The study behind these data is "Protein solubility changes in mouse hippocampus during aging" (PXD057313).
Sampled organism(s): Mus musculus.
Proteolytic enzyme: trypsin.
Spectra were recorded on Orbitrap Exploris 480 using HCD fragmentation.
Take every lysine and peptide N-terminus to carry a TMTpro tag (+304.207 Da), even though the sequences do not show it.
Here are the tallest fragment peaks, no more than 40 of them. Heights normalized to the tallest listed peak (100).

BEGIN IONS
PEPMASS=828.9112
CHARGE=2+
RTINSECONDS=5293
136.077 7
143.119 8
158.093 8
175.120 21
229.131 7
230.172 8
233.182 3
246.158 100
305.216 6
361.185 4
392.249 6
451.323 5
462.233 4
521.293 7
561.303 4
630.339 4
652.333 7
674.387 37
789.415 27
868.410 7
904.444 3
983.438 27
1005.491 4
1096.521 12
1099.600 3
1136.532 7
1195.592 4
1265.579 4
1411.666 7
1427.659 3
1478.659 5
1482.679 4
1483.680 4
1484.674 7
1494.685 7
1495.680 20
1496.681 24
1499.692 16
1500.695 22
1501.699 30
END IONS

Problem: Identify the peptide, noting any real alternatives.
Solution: SEMTDDLVTDAR (confident)

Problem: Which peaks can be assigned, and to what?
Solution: y1-NH3 at 158.093, y1 at 175.120, y2-NH3 at 229.131, y2 at 246.158, cleaved tag at 305.216, y3 at 361.185, b1 at 392.249, y4 at 462.233, b2 at 521.293, y5 at 561.303, b3 at 652.333, y6 at 674.387, y7 at 789.415, b5 at 868.410, y8 at 904.444, b6 at 983.438, y9 at 1005.491, b7 at 1096.521, y10 at 1136.532, b8 at 1195.592, y11 at 1265.579, b10 at 1411.666